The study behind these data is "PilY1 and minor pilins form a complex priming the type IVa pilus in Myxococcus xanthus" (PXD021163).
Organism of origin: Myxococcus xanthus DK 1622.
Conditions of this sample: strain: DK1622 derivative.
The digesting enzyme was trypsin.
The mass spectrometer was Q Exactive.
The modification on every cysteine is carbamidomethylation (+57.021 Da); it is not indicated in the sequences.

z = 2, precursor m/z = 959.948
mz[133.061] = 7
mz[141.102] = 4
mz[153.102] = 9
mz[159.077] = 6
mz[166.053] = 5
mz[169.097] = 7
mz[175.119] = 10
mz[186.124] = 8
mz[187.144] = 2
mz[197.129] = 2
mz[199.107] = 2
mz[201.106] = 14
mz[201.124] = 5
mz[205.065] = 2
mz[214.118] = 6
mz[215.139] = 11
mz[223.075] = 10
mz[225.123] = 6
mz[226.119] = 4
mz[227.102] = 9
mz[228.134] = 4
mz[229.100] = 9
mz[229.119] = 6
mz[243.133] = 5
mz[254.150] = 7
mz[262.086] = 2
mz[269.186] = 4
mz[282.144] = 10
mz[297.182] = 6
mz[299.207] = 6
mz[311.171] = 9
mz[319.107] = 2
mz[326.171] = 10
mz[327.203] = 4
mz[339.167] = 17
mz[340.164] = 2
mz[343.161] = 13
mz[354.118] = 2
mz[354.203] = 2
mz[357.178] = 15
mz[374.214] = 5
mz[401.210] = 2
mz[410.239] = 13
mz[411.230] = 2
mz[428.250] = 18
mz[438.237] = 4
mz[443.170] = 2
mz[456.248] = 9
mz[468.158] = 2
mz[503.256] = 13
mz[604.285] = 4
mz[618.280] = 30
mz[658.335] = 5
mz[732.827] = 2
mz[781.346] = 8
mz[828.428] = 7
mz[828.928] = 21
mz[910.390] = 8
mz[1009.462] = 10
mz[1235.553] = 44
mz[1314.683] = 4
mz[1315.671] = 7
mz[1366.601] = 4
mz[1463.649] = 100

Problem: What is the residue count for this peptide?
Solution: Its length is 18 residues.

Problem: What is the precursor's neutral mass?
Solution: With 1.00728 as the proton mass, (m/z − 1.00728) × 2 = 1917.881 Da.

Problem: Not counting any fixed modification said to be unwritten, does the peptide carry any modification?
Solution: None to report.

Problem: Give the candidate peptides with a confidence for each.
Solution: ELGGVPMPEVEYDEAGAR
Reliability: near certain, 99%

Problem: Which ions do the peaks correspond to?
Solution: 175.119 y1, 197.129 int(VP), 199.107 int(PE-28), 201.106 int(PM-28), 201.124 int(EV-28), 214.118 int(GGV), 215.139 a2, 225.123 b2-18, 227.102 int(PE), 228.134 int(LGG), 229.100 int(PM), 229.119 int(EV), 243.133 b2, 254.150 int(GVP), 282.144 b3-18, 311.171 int(GGVP), 326.171 int(PEV), 327.203 int(LGGV), 339.167 b4-18, 357.178 b4, 374.214 y4, 428.250 a5, 438.237 b5-18, 456.248 b5, 503.256 y5, 618.280 y6, 781.346 y7, 910.390 y8, 1009.462 y9, 1235.553 y11, 1366.601 y12, 1463.649 y13

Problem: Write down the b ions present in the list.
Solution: b2, b4 and b5.

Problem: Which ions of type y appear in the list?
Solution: y1, y4, y5, y6, y7, y8, y9, y11, y12 and y13.

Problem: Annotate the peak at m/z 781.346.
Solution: You are looking at y7 at m/z 781.346, which corresponds to the last 7 residues (YDEAGAR), charge 1+.